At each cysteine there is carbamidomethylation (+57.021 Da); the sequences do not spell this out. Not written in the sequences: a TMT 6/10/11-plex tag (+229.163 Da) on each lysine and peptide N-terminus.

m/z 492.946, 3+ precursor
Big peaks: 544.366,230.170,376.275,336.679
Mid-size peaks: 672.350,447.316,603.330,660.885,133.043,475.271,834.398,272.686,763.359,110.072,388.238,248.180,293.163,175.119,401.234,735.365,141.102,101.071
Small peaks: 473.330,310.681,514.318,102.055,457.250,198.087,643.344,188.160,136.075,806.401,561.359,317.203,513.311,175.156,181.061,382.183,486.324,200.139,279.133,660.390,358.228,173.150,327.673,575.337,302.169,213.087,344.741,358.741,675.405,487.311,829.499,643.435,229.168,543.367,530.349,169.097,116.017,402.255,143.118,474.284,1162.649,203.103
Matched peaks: 376.28 -> y1, 447.32 -> y2, 544.37 -> y3, 272.69 -> y3 2+, 643.44 -> y4, 317.20 -> b1, 388.24 -> b2, 475.27 -> b3, 603.33 -> b4, 763.36 -> b5, 834.40 -> b6, 575.34 -> a4, 735.37 -> a5, 806.40 -> a6, 101.07 -> imm. Q, 133.04 -> imm. C(cam), 230.17 -> cleaved tag
Proposed peptides:
1) SASQCAVPAK, probability 0.99
Molecular formula: C57[13C]8H111N15[15N]2O19S | Calculated monoisotopic mass: 1475.8172 Da | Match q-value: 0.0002 | Organism: Equus caballus | Peptide ends: one end was not made by the enzyme

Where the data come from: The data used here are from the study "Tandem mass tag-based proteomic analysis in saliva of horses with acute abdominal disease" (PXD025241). Organism: Equus caballus. The digestion used trypsin. Instrument | Q Exactive Plus.